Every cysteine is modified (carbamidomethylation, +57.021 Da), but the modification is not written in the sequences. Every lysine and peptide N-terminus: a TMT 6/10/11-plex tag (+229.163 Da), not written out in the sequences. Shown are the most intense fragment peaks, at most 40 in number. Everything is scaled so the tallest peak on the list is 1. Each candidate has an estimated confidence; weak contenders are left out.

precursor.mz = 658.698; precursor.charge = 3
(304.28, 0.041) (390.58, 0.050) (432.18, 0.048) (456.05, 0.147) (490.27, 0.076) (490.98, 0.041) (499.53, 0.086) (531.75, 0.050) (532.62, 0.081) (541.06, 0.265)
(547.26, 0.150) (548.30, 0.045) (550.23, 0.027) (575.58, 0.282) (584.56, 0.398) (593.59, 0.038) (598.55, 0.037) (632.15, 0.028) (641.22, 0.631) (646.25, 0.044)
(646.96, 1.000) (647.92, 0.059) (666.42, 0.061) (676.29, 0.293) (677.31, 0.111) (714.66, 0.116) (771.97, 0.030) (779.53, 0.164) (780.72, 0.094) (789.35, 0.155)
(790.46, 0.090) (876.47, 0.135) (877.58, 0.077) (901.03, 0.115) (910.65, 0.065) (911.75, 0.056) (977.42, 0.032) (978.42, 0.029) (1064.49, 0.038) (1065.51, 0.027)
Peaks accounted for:
  304.28 y2+
  432.18 y3+
  456.05 b6++
  490.27 b7-H2O++
  499.53 b7++
  532.62 y9++
  541.06 b8-H2O++
  547.26 y4+
  548.30 y4+ iso1
  584.56 b9-H2O++
  593.59 b9++
  598.55 y10++
  641.22 b10-H2O++
  666.42 b4+
  676.29 y5+
  677.31 y5+ iso1
  714.66 b11++
  771.97 b12++
  779.53 b5+
  780.72 b5+ iso1
  789.35 y6+
  790.46 y6+ iso1
  876.47 y7+
  877.58 y7+ iso1
  910.65 b6+
  977.42 y8+
  1064.49 y9+
  1065.51 y9+ iso1
Match: ILPLLMSTSLEDQER, probability 99%
Monoisotopic mass: 1973.0706 Da
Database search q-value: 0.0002
Precursor neutral mass: 1973.072 Da
Order not fixed by the main ion series: I1-L4, E14-R15

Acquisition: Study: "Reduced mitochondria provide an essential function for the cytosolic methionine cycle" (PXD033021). The origin of the sample is Paratrimastix pyriformis. The sample: material: cells; tmt channels: differential centrifugation subcellular fractions (LOPIT). Enzyme: trypsin. The instrument in this experiment was Orbitrap Fusion; ions were fragmented by CID. MS2 resolution: low (0.5 m/z tolerance).